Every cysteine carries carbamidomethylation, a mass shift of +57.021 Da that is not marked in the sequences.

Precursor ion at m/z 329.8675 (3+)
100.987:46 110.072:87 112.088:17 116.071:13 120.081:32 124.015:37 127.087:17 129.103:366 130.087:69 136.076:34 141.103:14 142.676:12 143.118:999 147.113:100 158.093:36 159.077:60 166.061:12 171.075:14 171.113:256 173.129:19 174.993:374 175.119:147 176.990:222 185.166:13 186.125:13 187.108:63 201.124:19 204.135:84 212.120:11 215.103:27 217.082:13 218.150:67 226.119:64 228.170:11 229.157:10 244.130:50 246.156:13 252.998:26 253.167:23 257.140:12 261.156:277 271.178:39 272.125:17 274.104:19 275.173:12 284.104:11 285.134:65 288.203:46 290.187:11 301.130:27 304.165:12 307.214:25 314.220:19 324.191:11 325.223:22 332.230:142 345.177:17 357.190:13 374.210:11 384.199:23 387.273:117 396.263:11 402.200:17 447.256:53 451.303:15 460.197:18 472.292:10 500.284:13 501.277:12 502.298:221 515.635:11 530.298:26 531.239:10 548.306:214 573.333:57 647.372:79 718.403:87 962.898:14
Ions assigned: 147.11 -> y1 +K, 204.14 -> y2 +G, 332.23 -> y3 +K, 447.26 -> y4 +D, 548.31 -> y5 +T, 647.37 -> y6 +V, 324.19 -> y6++, 171.11 -> b2 +GI, 129.10 -> y1-H2O, 130.09 -> y1-NH3, 186.13 -> y2-H2O, 187.11 -> y2-NH3, 314.22 -> y3-H2O, 530.30 -> y5-H2O, 143.12 -> a2, 173.13 -> internal-VT-CO, 201.12 -> internal-VT, 217.08 -> internal-TD, 244.13 -> internal-DK, 345.18 -> internal-TDK, 402.20 -> internal-TDKG
Peptide call: GIVAVTDKGK
Probability: 99%
Calculated mass: 986.5760 Da | Cleavages seen: 7 of 9 | Neutral mass: 986.581 Da | Stretches of unproven order: G1-I2, V3-A4

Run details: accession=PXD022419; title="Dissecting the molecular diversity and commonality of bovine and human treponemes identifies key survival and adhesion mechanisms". Conditions of this sample: material: cell pellet. The protein sample was treated with trypsin for digestion. Data acquired on Q Exactive.